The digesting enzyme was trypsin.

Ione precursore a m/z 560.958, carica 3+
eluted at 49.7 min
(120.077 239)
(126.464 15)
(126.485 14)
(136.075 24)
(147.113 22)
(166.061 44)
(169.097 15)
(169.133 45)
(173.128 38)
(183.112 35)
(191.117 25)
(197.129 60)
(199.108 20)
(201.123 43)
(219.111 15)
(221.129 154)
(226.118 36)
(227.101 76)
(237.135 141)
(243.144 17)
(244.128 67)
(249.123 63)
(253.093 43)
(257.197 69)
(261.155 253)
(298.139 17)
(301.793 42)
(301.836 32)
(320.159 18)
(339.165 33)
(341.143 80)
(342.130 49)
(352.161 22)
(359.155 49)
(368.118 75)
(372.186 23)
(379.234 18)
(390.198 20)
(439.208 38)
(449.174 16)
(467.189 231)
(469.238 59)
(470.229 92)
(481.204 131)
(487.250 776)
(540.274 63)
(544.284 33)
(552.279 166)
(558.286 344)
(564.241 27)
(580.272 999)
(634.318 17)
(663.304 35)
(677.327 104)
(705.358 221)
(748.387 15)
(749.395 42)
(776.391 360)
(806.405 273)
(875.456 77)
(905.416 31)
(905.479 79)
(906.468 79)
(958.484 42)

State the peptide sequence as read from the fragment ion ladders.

The neutral mass is 1679.852 Da for the 3+ precursor at m/z 560.958.

y-ion series, C-terminus onward, starting at 19.018 (water plus a proton):
y1 147.113: +128.095 = K
y2 261.155: +114.042 = N
y3 390.198: +129.043 = E
y4 487.250: +97.052 = P
y5 558.286: +71.036 = A
y6 705.358: +147.072 = F
y7 806.405: +101.047 = T
y8 905.479: +99.074 = V
From the last y ion to the whole peptide (MH+): 775.38 = a stretch that the mass alone does not identify

Stepping through the b ions from the N-terminus, beginning from a proton (1.007):
b2 237.135: +236.128 = possibly H + V (order not shown)
b3 352.161: +115.026 = D
b4 467.189: +115.028 = D
b5 580.272: +113.083 = L/I
b6 677.327: +97.055 = P
b7 776.391: +99.064 = V
b8 875.456: +99.065 = V

Sequence with mass gaps: (236.128 Da)DDLPVVTFAPENK. L stands for leucine or isoleucine, which have the same mass.

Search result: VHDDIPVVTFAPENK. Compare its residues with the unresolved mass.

VH weighs 236.127, for the gap of 236.128.
Peptide mass: 1679.852 Da (calculated).

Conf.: very high
Assignments:
b5 580.272
y4 487.250
b7 776.391
y5 558.286
y7 806.405
y2 261.155
b4 467.189
y6 705.358
a5 552.279
internal TF-CO 221.129
b2 237.135
internal HDDI 481.204
b6 677.327
y4-NH3 470.229
internal PEN 341.143
y8 905.479
b8 875.456
internal PE 227.101
internal HDD 368.118
y4 2+ 244.128
internal TF 249.123
y5-H2O 540.274
internal PV 197.129
y4-H2O 469.238
internal PV-CO 169.133
internal HD 253.093
internal VT 201.123
internal VT-CO 173.128
internal VT-H2O 183.112
b6 2+ 339.165
internal FA-CO 191.117
y3-H2O 372.186
y1 147.113
b3 352.161
y3 390.198
internal PE-CO 199.108
internal TFA 320.159
internal APE 298.139
y2-H2O 243.144
b4-H2O 449.174
internal FA 219.111
internal AP 169.097